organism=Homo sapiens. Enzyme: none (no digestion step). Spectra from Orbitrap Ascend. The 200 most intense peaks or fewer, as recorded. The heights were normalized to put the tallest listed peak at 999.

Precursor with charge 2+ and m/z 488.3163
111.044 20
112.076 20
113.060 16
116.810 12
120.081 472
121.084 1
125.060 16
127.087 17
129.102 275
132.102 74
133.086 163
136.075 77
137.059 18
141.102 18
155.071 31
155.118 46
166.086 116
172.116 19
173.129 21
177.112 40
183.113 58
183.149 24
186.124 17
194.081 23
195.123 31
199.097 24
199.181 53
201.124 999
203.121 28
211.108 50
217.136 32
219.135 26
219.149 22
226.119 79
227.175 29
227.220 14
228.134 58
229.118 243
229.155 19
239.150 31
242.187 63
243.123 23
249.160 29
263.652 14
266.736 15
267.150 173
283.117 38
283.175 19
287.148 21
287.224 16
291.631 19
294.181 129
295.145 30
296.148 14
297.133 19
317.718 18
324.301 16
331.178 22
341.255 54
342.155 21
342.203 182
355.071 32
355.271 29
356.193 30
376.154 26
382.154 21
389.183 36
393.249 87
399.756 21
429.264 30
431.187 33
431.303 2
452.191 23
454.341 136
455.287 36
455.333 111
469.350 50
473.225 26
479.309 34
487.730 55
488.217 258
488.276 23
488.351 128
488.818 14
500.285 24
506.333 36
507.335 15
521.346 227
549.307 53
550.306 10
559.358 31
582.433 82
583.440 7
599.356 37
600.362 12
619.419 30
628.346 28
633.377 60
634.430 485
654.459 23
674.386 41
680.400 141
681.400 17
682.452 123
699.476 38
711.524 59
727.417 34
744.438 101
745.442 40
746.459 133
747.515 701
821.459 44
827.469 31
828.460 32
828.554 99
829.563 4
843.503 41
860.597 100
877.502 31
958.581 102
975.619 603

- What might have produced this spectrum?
  DLLIKVKF - confident, 99%

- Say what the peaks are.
  166.086 y1+ +F
294.181 y2+ +K
393.249 y3+ +V
521.346 y4+ +K
634.430 y5+ +I
317.718 y5++
747.515 y6+ +L
860.597 y7+ +L
229.118 b2+ +DL
342.203 b3+ +L
455.287 b4+ +I
682.452 b6+ +KV
211.108 b2-H2O+
201.124 a2+
654.459 a6+
479.309 p-H2O++
975.619 p+
199.181 internal LL-CO
227.175 internal LL
242.187 internal IK
341.255 internal IKV
355.271 internal LIK
454.341 internal LIKV
469.350 internal IKVK
120.081 imm F
121.084 imm F iso1

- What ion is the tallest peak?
  The peak at m/z 201.124 belongs to a2+, i.e. the first 2 residues (DL), charge 1+, minus CO.

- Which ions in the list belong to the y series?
  y1, y2, y3, y4, y5, y6 and y7.